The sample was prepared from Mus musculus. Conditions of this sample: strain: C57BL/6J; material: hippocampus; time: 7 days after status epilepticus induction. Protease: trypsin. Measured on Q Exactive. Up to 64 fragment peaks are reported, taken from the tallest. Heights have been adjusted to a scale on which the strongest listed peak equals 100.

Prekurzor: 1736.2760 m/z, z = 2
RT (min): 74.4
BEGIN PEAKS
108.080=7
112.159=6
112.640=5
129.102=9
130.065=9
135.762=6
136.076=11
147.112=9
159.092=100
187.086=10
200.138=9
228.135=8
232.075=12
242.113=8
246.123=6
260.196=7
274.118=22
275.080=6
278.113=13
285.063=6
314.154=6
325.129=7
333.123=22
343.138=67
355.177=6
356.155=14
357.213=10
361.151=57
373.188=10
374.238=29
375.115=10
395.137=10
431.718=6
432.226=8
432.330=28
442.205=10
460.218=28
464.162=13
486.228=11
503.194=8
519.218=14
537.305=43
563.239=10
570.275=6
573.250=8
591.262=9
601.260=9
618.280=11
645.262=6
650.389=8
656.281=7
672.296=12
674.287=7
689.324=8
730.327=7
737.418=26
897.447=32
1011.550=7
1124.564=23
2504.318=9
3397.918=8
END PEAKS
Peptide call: SSWVMTC[Carbamidomethyl]AYAPSGNYVAC[Carbamidomethyl]GGLDNIC[Carbamidomethyl]SIYNLK - 90%
Molecular formula: C150H227N39O48S4 | Monoisotopic mass: 3470.5404 Da | Error: -0.8 ppm | Explained intensity: 76% | Backbone bonds with an ion: 11 of 30 | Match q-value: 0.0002 | Measured neutral mass: 3470.537 Da | Order not fixed by the main ion series: S1-W3, T6-D22, N23-I24
Peak annotations:
147.112	y1
260.196	y2
374.238	y3
537.305	y4
650.389	y5
737.418	y6
897.447	y7
1124.564	y9
361.151	b3
460.218	b4
591.262	b5
129.102	y1-H2O
357.213	y3-NH3
343.138	b3-H2O
442.205	b4-H2O
573.250	b5-H2O
674.287	b6-H2O
432.226	a4
200.138	internal NI-CO
228.135	internal NI
232.075	internal C[Carbamidomethyl]A
242.113	internal PSG
246.123	internal SW-CO
274.118	internal SW
275.080	internal C[Carbamidomethyl]GG
278.113	internal NY
333.123	internal TC[Carbamidomethyl]A
355.177	internal SWV-H2O
356.155	internal PSGN
373.188	internal SWV
395.137	internal C[Carbamidomethyl]AY
464.162	internal MTC[Carbamidomethyl]A
503.194	internal DNIC[Carbamidomethyl]
519.218	internal PSGNY
136.076	immonium Y
159.092	immonium W